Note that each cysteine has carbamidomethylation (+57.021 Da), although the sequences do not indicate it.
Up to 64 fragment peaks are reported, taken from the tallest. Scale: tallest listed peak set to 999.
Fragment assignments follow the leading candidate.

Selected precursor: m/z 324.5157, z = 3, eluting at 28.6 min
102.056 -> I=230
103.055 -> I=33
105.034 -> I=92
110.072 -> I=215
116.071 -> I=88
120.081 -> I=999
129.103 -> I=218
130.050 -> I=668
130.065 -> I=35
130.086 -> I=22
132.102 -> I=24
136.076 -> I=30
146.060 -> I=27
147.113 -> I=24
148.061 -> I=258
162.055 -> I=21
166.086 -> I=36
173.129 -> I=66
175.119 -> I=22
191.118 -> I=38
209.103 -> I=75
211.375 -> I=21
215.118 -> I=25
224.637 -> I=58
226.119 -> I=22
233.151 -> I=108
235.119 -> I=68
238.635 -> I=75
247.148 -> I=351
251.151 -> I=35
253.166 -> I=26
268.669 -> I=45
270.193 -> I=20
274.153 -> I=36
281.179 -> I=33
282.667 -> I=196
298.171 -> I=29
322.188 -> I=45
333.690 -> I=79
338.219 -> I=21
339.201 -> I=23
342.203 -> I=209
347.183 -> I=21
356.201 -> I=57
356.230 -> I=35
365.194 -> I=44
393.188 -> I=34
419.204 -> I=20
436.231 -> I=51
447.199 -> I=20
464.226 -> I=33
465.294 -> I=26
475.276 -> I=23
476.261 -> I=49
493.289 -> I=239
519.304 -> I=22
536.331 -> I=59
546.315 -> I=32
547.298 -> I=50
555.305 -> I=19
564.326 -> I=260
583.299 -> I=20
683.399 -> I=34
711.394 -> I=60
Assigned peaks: 120.081 is immonium F; 130.050 is y1-H2O; 247.148 is b4^2; 564.326 is b5; 148.061 is y1; 493.289 is b4; 102.056 is immonium E; 110.072 is immonium H; 282.667 is b5^2; 238.635 is b4-NH3^2; 209.103 is int(HA); 711.394 is b6; 536.331 is a5; 356.201 is b6^2; 436.231 is int(NLHA); 547.298 is b5-NH3; 476.261 is b4-NH3; 322.188 is int(LHA); 365.194 is int(NLH); 274.153 is b5-NH3^2; 251.151 is int(LH); 356.230 is b3; 683.399 is a6; 546.315 is b5-H2O; 465.294 is a4; 475.276 is b4-H2O; 339.201 is b3-NH3; 226.119 is b2-NH3; 338.219 is b3-H2O
Peptide call: KNLHAFLE (near certain, 99%)
Mods: none | Mass error: +1.7 ppm | Bond coverage: 5 of 7 | Measured neutral mass: 970.525 Da

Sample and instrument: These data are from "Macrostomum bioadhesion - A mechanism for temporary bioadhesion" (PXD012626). The origin of the sample is Macrostomum lignano. Enzyme: Lys-N. Mass spectrometer Q Exactive, fragmentation HCD.